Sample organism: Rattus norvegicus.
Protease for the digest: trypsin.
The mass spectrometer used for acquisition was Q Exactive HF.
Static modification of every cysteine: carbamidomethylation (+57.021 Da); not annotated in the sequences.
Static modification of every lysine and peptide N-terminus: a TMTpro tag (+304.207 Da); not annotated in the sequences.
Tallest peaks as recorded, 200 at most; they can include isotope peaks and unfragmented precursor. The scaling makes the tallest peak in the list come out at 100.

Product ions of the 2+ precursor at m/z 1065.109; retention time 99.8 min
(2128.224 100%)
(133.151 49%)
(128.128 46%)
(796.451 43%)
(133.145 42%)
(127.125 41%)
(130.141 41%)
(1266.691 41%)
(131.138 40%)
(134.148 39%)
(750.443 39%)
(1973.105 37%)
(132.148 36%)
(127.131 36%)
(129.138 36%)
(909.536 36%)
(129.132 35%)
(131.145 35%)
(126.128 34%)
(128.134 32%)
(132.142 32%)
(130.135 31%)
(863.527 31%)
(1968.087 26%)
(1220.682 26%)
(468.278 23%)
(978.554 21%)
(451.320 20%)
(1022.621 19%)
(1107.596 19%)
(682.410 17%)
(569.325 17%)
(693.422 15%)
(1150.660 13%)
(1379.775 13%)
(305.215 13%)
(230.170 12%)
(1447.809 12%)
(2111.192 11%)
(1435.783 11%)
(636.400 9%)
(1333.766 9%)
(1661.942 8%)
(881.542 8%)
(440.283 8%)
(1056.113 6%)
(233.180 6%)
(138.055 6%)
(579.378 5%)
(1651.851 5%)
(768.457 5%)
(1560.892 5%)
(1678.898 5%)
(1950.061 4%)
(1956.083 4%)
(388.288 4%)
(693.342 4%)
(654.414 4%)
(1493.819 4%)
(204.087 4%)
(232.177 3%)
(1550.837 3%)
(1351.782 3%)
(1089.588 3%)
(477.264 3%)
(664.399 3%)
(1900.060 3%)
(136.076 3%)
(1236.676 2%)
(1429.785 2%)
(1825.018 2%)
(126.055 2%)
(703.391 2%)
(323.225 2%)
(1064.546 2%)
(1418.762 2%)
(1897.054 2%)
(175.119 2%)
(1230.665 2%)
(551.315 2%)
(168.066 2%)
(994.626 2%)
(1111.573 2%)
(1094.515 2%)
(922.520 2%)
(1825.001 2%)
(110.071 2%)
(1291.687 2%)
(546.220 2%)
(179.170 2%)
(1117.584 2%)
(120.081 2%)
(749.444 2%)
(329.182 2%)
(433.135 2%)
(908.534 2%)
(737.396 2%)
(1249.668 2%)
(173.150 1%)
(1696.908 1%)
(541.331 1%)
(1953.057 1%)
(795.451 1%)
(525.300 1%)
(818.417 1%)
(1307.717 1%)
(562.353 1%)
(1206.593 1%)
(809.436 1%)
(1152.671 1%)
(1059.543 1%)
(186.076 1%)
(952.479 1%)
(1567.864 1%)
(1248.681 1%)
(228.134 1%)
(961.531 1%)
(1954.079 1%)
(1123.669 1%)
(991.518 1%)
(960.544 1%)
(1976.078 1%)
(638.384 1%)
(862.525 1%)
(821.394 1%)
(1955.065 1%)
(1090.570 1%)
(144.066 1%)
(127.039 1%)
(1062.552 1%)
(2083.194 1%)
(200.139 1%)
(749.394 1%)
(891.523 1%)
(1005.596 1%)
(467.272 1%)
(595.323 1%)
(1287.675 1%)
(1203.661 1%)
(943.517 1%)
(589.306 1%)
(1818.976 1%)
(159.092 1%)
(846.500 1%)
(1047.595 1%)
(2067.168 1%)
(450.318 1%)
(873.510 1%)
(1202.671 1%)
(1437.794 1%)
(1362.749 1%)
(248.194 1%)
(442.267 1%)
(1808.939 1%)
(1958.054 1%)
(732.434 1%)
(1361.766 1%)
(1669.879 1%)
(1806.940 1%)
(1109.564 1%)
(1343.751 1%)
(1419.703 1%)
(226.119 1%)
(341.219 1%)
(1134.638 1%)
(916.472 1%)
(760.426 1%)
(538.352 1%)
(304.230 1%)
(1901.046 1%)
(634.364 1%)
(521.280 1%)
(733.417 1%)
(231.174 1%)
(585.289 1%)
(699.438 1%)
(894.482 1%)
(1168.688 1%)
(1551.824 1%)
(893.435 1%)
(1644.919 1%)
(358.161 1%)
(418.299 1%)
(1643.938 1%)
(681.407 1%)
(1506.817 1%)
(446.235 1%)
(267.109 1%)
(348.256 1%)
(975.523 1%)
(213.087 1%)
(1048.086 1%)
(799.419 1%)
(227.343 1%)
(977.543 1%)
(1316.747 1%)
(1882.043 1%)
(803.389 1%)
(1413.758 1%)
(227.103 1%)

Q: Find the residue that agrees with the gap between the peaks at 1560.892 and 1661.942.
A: A gap of 101.050 fits threonine (T), residue mass 101.048.

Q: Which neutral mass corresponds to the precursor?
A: Subtract 1.00728 from the m/z and multiply the result by 2: 2128.203 Da.

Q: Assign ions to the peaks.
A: reporter ion 126.128; reporter ion 127.125; reporter ion 127.131; reporter ion 128.128; reporter ion 128.134; reporter ion 129.132; reporter ion 129.138; reporter ion 130.135; reporter ion 130.141; reporter ion 131.138; reporter ion 131.145; reporter ion 132.142; reporter ion 132.148; reporter ion 133.145; reporter ion 133.151; reporter ion 134.148; immonium Y 136.076; internal-LN-CO 200.139; internal-LN 228.134; intact tag 305.215; internal-TLN 329.182; internal-LNI 341.219; internal-LED 358.161; a1 440.283; internal-TLNI 442.267; y1 451.320; b1 468.278; a2 541.331; b2-H2O 551.315; y2-NH3 562.353; b2 569.325; y2 579.378; y3 636.400; a3 654.414; b3-H2O 664.399; b3 682.410; y4 693.422; y5-NH3 733.417; y5 750.443; a4 768.457; b4 796.451; y6-NH3 846.500; y6 863.527; a5 881.542; b5-H2O 891.523; b5 909.536; y7-H2O 960.544; y7-NH3 961.531; y7 978.554; a6 994.626; b6-NH3 1005.596; b6 1022.621; prec-H2O^2+ 1056.113; y8-H2O 1089.588; y8-NH3 1090.570; y8 1107.596; b7-NH3 1134.638; y9-H2O 1202.671; y9-NH3 1203.661; y9 1220.682; b8-H2O 1248.681; b8-NH3 1249.668; b8 1266.691; y10-NH3 1316.747; y10 1333.766; a9 1351.782; b9-H2O 1361.766; b9-NH3 1362.749; b9 1379.775; y11-H2O 1429.785; y11 1447.809; b11 1493.819; b12 1550.837; y12 1560.892; y13-H2O 1643.938; y13-NH3 1644.919; y13 1661.942; b13 1678.898

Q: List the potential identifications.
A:
1) YTLNILEDIGGGQK	0.99
Probably co-isolated: GDTDQASNILASFGLSAR [z=2] - y1 175.119; b2 477.264; b4 693.342; y7 737.396; b5 821.394; b9 1206.593